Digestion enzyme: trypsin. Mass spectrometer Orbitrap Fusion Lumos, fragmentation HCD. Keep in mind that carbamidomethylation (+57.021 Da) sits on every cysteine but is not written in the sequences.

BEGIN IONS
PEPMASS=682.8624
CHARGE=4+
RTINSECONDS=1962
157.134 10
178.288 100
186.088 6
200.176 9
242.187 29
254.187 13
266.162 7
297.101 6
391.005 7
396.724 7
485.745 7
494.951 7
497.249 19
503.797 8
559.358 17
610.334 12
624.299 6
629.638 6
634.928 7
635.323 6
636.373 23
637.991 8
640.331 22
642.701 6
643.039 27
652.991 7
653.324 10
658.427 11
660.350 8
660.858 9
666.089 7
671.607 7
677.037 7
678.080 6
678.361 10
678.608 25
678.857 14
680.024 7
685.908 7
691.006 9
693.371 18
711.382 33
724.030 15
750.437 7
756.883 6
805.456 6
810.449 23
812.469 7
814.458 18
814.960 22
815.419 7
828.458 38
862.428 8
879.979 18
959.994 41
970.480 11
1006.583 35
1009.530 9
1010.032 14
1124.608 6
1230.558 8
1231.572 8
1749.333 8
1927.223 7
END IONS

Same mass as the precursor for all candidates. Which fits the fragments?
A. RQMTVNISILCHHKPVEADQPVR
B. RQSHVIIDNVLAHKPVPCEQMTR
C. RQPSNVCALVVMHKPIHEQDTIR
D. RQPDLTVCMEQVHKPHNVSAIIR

Option D, RQPDLTVCMEQVHKPHNVSAIIR.

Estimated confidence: 0.99
Annotation: HK internal 266.16; b7-18^2 396.72; b8^2 485.75; b4 497.25; y9^2 503.80; y5 559.36; b5 610.33; y11^2 636.37; y16^3 640.33; b16^3 652.99; b16^3 13C 653.32; y6 658.43; prec-18^4 678.36; prec-17^4 678.61; prec-17^4 13C 678.86; y12^2 685.91; b17^3 691.01; b6-18 693.37; b6 711.38; b18^3 724.03; y14-18^2 805.46; b7 810.45; y14^2 814.46; y14^2 13C 814.96; y21^3 815.42; y15^2 879.98; y16^2 959.99; b8 970.48; y9 1006.58; y17^2 1009.53; y17^2 13C 1010.03; b10 1230.56